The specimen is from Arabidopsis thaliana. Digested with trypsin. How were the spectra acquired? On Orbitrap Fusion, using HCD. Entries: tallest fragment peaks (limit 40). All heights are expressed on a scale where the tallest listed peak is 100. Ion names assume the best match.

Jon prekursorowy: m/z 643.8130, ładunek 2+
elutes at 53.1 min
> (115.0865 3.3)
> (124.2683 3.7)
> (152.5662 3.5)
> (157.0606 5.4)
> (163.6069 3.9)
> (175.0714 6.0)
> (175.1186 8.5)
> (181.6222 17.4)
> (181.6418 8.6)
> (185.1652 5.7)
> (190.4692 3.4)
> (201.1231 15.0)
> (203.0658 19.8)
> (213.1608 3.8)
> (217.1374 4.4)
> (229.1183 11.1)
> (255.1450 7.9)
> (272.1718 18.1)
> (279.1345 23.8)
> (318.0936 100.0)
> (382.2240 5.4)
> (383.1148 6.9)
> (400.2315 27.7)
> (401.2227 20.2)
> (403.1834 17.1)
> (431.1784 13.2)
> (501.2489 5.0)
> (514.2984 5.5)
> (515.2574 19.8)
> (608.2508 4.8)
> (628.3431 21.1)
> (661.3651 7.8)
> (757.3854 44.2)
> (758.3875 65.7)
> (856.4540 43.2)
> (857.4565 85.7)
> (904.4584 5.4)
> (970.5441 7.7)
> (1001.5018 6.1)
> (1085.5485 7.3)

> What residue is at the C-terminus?
The residue is arginine (R).

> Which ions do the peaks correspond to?
175.1186 → y1
272.1718 → y2
400.2315 → y3
515.2574 → y4
628.3431 → y5
757.3854 → y6
856.4540 → y7
203.0658 → b2
318.0936 → b3
431.1784 → b4
255.1450 → y2-NH3
175.0714 → a2
403.1834 → a4
185.1652 → int. IV-CO
201.1231 → int. DI-CO
213.1608 → int. IV
229.1183 → int. DI

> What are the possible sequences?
{"SDDIVEIDQPR": "99%"}

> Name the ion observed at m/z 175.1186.
The annotation at m/z 175.1186 is y1, which stands for the last residue (R), charge 1+.